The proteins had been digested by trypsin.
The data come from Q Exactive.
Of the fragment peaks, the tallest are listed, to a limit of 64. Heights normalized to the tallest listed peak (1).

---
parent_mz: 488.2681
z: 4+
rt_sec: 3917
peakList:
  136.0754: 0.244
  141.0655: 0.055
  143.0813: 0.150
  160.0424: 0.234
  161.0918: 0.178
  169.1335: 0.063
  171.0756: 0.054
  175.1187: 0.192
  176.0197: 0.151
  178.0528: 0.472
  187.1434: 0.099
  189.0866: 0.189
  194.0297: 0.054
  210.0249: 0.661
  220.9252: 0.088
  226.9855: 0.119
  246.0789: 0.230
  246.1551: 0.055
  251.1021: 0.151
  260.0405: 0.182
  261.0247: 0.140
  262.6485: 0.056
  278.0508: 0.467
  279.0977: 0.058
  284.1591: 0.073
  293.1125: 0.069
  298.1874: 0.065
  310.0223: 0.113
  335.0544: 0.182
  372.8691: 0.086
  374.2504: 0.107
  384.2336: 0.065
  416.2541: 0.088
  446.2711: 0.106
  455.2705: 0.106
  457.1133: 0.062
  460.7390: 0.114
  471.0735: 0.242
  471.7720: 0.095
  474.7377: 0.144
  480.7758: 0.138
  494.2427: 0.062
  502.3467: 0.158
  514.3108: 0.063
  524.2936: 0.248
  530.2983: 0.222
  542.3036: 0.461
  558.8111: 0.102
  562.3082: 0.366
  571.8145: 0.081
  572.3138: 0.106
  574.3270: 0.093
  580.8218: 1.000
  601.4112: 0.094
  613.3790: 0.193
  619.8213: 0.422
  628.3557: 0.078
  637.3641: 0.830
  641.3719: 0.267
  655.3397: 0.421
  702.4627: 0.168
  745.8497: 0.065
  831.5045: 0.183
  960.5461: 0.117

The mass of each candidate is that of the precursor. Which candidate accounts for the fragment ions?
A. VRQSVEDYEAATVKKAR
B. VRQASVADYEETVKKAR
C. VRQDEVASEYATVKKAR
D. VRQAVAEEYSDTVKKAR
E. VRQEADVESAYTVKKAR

The answer is B, VRQASVADYEETVKKAR. b and y ions matched in the spectrum: 7 for A, 17 for B, 7 for C, 8 for D and 7 for E.

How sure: high
Fragment assignments: 136.08 Imm-Y; 175.12 y1; 246.16 y2; 262.65 b5-H2O++; 374.25 y3; 384.23 b3; 416.25 y7++; 455.27 b4; 471.77 y8-H2O++; 480.78 y8++; 502.35 y4; 514.31 a5; 524.29 b5-H2O; 542.30 b5; 562.31 y9++; 601.41 y5; 613.38 a6; 619.82 y10++; 641.37 b6; 655.34 y11++; 702.46 y6; 831.50 y7; 960.55 y8